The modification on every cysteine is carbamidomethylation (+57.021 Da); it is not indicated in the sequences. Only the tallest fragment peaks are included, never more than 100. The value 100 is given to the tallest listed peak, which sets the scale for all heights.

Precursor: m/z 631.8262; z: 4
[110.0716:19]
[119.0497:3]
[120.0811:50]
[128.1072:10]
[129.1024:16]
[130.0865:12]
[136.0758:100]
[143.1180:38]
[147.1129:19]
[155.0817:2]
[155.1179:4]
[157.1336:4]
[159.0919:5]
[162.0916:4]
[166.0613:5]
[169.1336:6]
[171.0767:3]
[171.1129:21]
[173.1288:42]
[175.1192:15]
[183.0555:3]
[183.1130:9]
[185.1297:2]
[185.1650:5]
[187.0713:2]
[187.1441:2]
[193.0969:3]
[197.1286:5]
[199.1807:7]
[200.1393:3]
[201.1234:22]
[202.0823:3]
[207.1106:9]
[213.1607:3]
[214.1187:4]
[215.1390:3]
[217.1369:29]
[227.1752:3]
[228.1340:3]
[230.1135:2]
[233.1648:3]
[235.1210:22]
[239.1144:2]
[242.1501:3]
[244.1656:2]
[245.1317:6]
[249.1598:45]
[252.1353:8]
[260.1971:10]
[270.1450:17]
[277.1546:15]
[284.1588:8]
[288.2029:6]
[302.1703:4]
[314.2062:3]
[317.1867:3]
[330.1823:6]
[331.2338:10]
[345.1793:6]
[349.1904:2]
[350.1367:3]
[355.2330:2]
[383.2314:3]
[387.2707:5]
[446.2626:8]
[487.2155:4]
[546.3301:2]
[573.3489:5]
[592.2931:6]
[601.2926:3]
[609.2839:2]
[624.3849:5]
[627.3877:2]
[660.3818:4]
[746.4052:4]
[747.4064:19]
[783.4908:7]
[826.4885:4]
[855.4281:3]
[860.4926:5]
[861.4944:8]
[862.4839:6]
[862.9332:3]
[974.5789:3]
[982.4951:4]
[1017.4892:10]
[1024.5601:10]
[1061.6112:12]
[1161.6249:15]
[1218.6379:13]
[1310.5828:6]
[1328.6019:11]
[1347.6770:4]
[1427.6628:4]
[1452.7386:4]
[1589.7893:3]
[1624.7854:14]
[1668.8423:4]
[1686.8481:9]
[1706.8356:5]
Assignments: y1 +K at 147.1129; y2 +L at 260.1971; y4++ +QV at 244.1656; y5 +H at 624.3849; y8 +NED at 982.4951; y12 at 1452.7386; y13 +H at 1589.7893; y14 +P at 1686.8481; y15+++ +D at 601.2926; b2 +YL at 277.1546; y1-H2O at 129.1024; y1-NH3 at 130.0865; y14-H2O at 1668.8423; a2 at 249.1598; imm H at 110.0716; imm F at 120.0811; imm Y at 136.0758
Plausible peptides:
#1 YLFSIVDPHTQQLNEDHQVLK - 0.99
PTMs: none; Elemental formula: C114H174N30O35; Calculated monoisotopic mass: 2523.2758 Da; Share of listed intensity explained: 34%; Bonds covered: 10 of 20; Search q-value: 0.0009; Species: Spodoptera frugiperda; Measured neutral mass: 2523.276 Da; Stretches of unproven order: Y1-L2, F3-V6, T10-L13, N14-D16, Q18-V19

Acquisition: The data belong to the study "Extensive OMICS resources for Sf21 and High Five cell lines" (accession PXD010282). The study's record names Spodoptera frugiperda and Trichoplusia ni. The sample: strain: Sf21; material: cells; extract: tryptic peptides, high pH reversed-phase prefractionated; method: MaxQuant Andromeda peak list, HCD FTMS. Digested with trypsin. The peak lists were processed by MaxQuant, which moves fragments of known charge to their 1+ m/z.